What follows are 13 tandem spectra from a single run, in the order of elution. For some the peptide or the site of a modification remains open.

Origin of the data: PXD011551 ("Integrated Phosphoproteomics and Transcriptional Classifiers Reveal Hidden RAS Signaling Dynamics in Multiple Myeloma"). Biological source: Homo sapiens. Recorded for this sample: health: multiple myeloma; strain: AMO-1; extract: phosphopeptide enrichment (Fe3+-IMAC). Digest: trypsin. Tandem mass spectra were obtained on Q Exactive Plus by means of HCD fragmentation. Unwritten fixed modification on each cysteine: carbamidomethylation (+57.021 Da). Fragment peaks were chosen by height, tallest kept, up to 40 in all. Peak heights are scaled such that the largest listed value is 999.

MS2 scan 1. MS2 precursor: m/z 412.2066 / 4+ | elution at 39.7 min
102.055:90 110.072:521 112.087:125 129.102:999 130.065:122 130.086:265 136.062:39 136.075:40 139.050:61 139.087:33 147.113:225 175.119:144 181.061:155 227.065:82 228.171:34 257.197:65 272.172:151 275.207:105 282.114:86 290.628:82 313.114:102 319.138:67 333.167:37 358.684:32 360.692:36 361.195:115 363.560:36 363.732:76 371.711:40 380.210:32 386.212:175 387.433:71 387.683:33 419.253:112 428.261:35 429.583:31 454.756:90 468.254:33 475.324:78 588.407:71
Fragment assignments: 147.113 is y1 | 275.207 is y2 | 475.324 is y4 | 588.407 is y5 | 129.102 is y1-18 | 130.086 is y1-17 | 257.197 is y2-18 | 227.065 is b2-18 | 102.055 is a1 | 110.072 is imm(H) | 112.087 is imm(R-17)
Hits:
#1 EDS(ph)QRPGAHLTVKK - highly likely, 90%
Calculated mass: 1644.7985 Da

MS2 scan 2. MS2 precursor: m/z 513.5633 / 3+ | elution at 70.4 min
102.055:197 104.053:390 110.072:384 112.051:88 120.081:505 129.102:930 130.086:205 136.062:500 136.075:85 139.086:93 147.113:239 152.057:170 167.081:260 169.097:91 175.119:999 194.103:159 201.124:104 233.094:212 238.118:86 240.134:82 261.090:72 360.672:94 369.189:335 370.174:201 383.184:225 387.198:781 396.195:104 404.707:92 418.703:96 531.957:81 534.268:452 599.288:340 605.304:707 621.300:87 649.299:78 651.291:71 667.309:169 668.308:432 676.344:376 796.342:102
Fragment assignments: 175.119 is y1 | 387.198 is y3 | 194.103 is y3^2 | 534.268 is y4 | 605.304 is y5 | 676.344 is y6 | 599.288 is b5 | 369.189 is y3-18 | 370.174 is y3-17 | 621.300 is y11-98^2 | 668.308 is b6-98 | 383.184 is b7-98^2 | 418.703 is b8-98^2 | 169.097 is int PA | 240.134 is int PAA | 102.055 is imm(E) | 120.081 is imm(F)
Hits:
#1 AQRENS(ph)PAAFPDR - almost certain, 99%
Calculated mass: 1537.6675 Da
Protein's organism: Homo sapiens

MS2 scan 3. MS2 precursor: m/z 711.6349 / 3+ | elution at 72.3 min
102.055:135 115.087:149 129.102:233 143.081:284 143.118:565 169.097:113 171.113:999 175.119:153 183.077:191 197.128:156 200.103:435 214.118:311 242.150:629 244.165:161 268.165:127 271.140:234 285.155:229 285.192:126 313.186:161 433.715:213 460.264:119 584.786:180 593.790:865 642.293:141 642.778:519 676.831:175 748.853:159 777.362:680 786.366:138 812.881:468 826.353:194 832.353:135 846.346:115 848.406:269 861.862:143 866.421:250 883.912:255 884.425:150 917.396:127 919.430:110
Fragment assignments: 175.119 is y1 | 460.264 is y3 | 866.421 is y7 | 433.715 is y7^2 | 642.778 is y11^2 | 171.113 is b2 | 242.150 is b3 | 313.186 is b4 | 848.406 is y7-18 | 593.790 is y11-98^2 | 826.353 is y16-98^2 | 861.862 is y17-98^2 | 143.118 is a2 | 285.192 is a4 | 115.087 is int AA-28 | 143.081 is int AA | 200.103 is int AAG | 214.118 is int AAA | 271.140 is int AAAG | 285.155 is int AAAA | 102.055 is imm(E)
Hits:
#1 VAAAAGSGPS(ph)PPGS(ph)PGHDRER - more likely than not, 65%
#2 VAAAAGS(ph)GPSPPGS(ph)PGHDRER - less likely, 25%
Positional isomers that this scan does not fully resolve.
Protein's organism: Homo sapiens

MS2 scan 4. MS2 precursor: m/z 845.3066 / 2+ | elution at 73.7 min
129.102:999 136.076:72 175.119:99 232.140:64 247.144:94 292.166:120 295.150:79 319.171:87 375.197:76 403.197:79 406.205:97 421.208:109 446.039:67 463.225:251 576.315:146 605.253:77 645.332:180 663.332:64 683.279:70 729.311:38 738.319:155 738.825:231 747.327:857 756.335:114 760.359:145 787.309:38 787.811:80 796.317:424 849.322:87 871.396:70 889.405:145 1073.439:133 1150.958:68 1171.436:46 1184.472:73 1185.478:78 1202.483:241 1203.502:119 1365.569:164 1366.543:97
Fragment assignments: 175.119 is y1 | 232.140 is y2 | 319.171 is y3 | 406.205 is y4 | 463.225 is y5 | 576.315 is y6 | 292.166 is b2 | 421.208 is b3 | 645.332 is y7-98 | 760.359 is y8-98 | 889.405 is y9-98 | 1171.436 is y11-98 | 403.197 is b3-18 | 605.253 is b5-98 | 849.322 is b7-98 | 796.317 is precursor-98^2 | 136.076 is imm(Y)
Hits:
#1 KYES(ph)DEDS(ph)LGSSGR - almost certain, 99%
Calculated mass: 1688.5968 Da
Protein's organism: Homo sapiens

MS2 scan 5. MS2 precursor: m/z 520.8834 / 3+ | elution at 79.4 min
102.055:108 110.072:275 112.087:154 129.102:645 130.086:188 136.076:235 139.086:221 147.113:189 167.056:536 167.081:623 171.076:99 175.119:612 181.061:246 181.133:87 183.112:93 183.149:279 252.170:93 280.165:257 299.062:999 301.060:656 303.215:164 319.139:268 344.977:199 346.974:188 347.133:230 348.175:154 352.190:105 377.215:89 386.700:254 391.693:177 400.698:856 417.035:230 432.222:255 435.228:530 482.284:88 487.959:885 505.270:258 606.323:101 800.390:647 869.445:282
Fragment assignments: 147.113 is y1 | 303.215 is y2 | 505.270 is y4 | 606.323 is y5 | 352.190 is y6^2 | 129.102 is y1-18 | 130.086 is y1-17 | 386.700 is y7-98^2 | 869.445 is y8-98 | 435.228 is y8-98^2 | 102.055 is a1 | 112.087 is imm(R-17)
Hits:
#1 ESS(ph)PIPS(ph)PTSDRK - more likely than not, 75%
#2 ES(ph)SPIPS(ph)PTSDRK - less likely, 25%
Positional isomers that this scan does not fully resolve.
Protein's organism: Homo sapiens

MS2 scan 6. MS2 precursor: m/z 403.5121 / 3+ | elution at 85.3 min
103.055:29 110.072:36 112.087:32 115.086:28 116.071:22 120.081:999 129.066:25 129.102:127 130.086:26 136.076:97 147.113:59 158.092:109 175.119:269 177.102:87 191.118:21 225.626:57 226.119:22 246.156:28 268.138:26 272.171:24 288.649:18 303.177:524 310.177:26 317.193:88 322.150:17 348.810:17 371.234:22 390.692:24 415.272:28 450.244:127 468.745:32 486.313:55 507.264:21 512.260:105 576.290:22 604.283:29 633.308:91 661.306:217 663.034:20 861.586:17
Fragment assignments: 175.119 is y1 | 246.156 is y2 | 303.177 is y3 | 450.244 is y4 | 225.626 is y4^2 | 507.264 is y5 | 158.092 is y1-17 | 633.308 is y7-98 | 390.692 is y8-98^2 | 468.745 is y9-98^2 | 512.260 is y10-98^2 | 604.283 is b6-98 | 661.306 is b7-98 | 129.066 is int GA | 112.087 is imm(R-17) | 120.081 is imm(F)
Hits:
#1 SSRFS(ph)GGFGAR - almost certain, 98%
Calculated mass: 1207.5135 Da
Protein's organism: Homo sapiens

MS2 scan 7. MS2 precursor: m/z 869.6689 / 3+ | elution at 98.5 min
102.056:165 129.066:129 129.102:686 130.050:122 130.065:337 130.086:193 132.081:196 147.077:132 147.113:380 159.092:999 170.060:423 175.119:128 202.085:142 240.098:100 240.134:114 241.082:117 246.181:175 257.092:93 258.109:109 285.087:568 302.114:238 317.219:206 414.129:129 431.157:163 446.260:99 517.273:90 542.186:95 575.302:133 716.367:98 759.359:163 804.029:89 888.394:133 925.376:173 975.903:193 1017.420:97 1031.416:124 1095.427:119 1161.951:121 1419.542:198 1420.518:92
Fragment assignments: 147.113 is y1 | 246.181 is y2 | 317.219 is y3 | 446.260 is y4 | 575.302 is y5 | 302.114 is b2 | 431.157 is b3 | 129.102 is y1-18 | 130.086 is y1-17 | 759.359 is y7-98 | 888.394 is y8-98 | 1419.542 is y13-98 | 925.376 is y17-98^2 | 975.903 is y18-98^2 | 542.186 is b4-17 | 240.098 is int EQ-18 | 258.109 is int EQ | 102.056 is imm(E) | 159.092 is imm(W)
Hits:
#1 WDEQTSNTKGDDDEES(ph)DEEAVK - almost certain, 98%
Calculated mass: 2605.9817 Da
Protein's organism: Homo sapiens

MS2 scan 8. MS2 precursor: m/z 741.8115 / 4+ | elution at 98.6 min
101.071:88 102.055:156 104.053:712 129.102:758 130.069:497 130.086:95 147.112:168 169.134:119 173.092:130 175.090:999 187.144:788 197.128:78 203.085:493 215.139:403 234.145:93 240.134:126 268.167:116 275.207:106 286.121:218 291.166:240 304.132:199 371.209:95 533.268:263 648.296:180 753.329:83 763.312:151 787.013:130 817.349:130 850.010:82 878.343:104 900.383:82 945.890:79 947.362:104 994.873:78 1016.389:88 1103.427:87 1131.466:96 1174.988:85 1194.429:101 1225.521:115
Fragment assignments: 147.112 is y1 | 234.145 is y2 | 291.166 is y3 | 533.268 is y5 | 648.296 is y6 | 878.343 is y8 | 994.873 is y17^2 | 850.010 is y23^3 | 203.085 is b2 | 304.132 is b3 | 129.102 is y1-18 | 130.086 is y1-17 | 947.362 is y9-98 | 1194.429 is y11-98 | 945.890 is y17-98^2 | 1174.988 is y22-98^2 | 1225.521 is y23-98^2 | 286.121 is b3-18 | 175.090 is a2 | 173.092 is int AT | 187.144 is int TL-28 | 197.128 is int TL-18 | 215.139 is int TL | 101.071 is imm(Q) | 102.055 is imm(E) | 104.053 is imm(M)
Hits:
#1 MATLTSGGEKPNKDLESCS(ph)DDDNQGSK - more likely than not, 65%
#2 MATLTSGGEKPNKDLES(ph)CSDDDNQGSK - less likely, 35%
Positional isomers that this scan does not fully resolve.
Protein's organism: Homo sapiens

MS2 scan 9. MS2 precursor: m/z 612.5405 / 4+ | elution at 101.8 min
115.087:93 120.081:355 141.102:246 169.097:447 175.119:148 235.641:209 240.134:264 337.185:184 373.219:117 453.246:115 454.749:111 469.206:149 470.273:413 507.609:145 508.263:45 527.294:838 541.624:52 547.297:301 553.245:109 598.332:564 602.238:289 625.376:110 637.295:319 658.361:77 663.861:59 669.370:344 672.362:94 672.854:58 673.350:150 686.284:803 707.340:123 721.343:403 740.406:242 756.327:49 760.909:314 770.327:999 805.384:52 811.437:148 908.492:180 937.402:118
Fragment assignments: 175.119 is y1 | 373.219 is y3 | 470.273 is y4 | 235.641 is y4^2 | 527.294 is y5 | 598.332 is y6 | 669.370 is y7 | 740.406 is y8 | 811.437 is y9 | 908.492 is y10 | 454.749 is y10^2 | 658.361 is y15^2 | 602.238 is b9^2 | 686.284 is b11^2 | 770.327 is b13^2 | 453.246 is y4-17 | 673.350 is b5-98 | 937.402 is b7-98 | 469.206 is b7-98^2 | 553.245 is b9-98^2 | 637.295 is b11-98^2 | 721.343 is b13-98^2 | 805.384 is b15-98^2 | 141.102 is int PA-28 | 169.097 is int PA | 240.134 is int APA | 337.185 is int PAPA
Hits:
#1 YRQRS(ph)PS(ph)PAPAPAPAAAAGPPTR - almost certain, 98%
Calculated mass: 2446.1308 Da
Protein's organism: Homo sapiens

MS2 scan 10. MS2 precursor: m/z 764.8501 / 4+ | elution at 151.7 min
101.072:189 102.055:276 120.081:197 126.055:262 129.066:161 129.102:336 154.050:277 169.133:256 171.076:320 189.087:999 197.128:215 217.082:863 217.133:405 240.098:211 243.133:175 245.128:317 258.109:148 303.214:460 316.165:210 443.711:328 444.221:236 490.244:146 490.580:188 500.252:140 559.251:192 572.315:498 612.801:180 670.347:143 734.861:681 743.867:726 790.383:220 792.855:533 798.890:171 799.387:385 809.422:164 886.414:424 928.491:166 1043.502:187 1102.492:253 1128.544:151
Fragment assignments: 303.214 is y2 | 572.315 is y5 | 792.855 is y14^2 | 217.082 is b2 | 670.347 is b6 | 799.387 is b7 | 886.414 is b8 | 443.711 is b8^2 | 1102.492 is b10 | 129.102 is y1-18 | 928.491 is y9-98 | 1043.502 is y10-98 | 743.867 is y14-98^2 | 189.087 is a2 | 169.133 is int PV-28 | 197.128 is int PV | 217.133 is int PF-28 | 240.098 is int EQ-18 | 243.133 is int EL | 245.128 is int PF | 258.109 is int EQ | 316.165 is int PFA | 444.221 is int QPFA | 559.251 is int PFAQD | 101.072 is imm(Q) | 102.055 is imm(E) | 120.081 is imm(F)
Hits:
#1 SEPVKEESSELEQPFAQDTS(ph)SVGPDRK - about even, 40%
#2 SEPVKEESSELEQPFAQDTSS(ph)VGPDRK - less likely, 30%
#3 SEPVKEESSELEQPFAQDT(ph)SSVGPDRK - less likely, 20%
Positional isomers that this scan does not fully resolve.

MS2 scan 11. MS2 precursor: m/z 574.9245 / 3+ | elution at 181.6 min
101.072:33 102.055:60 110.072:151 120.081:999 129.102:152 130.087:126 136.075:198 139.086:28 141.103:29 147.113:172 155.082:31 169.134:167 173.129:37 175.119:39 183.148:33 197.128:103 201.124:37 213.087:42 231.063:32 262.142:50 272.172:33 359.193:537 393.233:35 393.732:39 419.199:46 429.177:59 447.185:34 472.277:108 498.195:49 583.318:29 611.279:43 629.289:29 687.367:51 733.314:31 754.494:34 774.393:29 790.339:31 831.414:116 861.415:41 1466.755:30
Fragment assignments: 147.113 is y1 | 262.142 is y2 | 359.193 is y3 | 472.277 is y4 | 687.367 is y6 | 774.393 is y7 | 831.414 is y8 | 201.124 is b2 | 129.102 is y1-18 | 130.087 is y1-17 | 583.318 is y5-17 | 173.129 is a2 | 213.087 is int PD | 101.072 is imm(Q) | 102.055 is imm(E) | 120.081 is imm(F)
Hits:
#1 ISSFET(ph)FGSSQLPDK - about even, 55%
#2 ISS(ph)FETFGSSQLPDK - about even, 40%
Positional isomers that this scan does not fully resolve.
Protein's organism: Homo sapiens

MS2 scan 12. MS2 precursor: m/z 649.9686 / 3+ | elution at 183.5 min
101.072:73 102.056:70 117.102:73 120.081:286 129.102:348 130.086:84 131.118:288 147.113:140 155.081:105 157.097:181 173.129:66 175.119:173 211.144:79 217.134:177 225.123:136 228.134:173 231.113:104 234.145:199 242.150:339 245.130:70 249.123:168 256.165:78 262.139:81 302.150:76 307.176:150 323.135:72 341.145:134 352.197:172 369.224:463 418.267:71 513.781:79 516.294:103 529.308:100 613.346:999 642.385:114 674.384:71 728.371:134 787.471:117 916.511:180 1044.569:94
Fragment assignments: 175.119 is y1 | 369.224 is y3 | 516.294 is y4 | 613.346 is y5 | 307.176 is y5^2 | 728.371 is y6 | 242.150 is b2 | 352.197 is y3-17 | 225.123 is b2-17 | 217.134 is int PF-28 | 245.130 is int PF | 323.135 is int PEN-18 | 341.145 is int PEN | 101.072 is imm(Q) | 102.056 is imm(E) | 120.081 is imm(F)
Hits:
#1 LQPSSS(ph)PENSLDPFPPR - about even, 45%
#2 LQPSSSPENS(ph)LDPFPPR - less likely, 25%
#3 LQPSS(ph)SPENSLDPFPPR - less likely, 10%
#4 LQPS(ph)SSPENSLDPFPPR - less likely, 10%
Positional isomers that this scan does not fully resolve.
Protein's organism: Homo sapiens

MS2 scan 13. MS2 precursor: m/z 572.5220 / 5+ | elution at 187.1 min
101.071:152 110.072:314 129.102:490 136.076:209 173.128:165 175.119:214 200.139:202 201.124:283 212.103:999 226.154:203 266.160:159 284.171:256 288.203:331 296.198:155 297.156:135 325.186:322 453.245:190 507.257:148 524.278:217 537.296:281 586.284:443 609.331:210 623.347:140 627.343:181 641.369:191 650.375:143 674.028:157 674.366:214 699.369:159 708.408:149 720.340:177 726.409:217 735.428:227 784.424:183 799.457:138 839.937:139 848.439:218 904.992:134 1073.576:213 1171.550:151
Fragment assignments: 284.171 is y2 | 1171.550 is y9 | 586.284 is y9^2 | 699.369 is y11^2 | 784.424 is y13^2 | 848.439 is y14^2 | 904.992 is y15^2 | 674.028 is y17^3 | 201.124 is b2 | 627.343 is b7 | 726.409 is b8 | 129.102 is y1-18 | 266.160 is y2-18 | 720.340 is y6-98 | 1073.576 is y9-98 | 537.296 is y9-98^2 | 650.375 is y11-98^2 | 735.428 is y13-98^2 | 799.457 is y14-98^2 | 839.937 is y14-17^2 | 296.198 is b3-18 | 609.331 is b7-18 | 708.408 is b8-18 | 173.128 is a2 | 212.103 is int PN | 226.154 is int PK | 325.186 is int LPN | 453.245 is int PNIQ | 524.278 is int PNIQA | 623.347 is int PNIQAV | 101.071 is imm(Q) | 110.072 is imm(H) | 674.366 is y17^3 isotope
Hits:
#1 VTIAQGGVLPNIQAVLLPKKTES(ph)HHK - about even, 55%
#2 VTIAQGGVLPNIQAVLLPKKT(ph)ESHHK - less likely, 35%
Positional isomers that this scan does not fully resolve.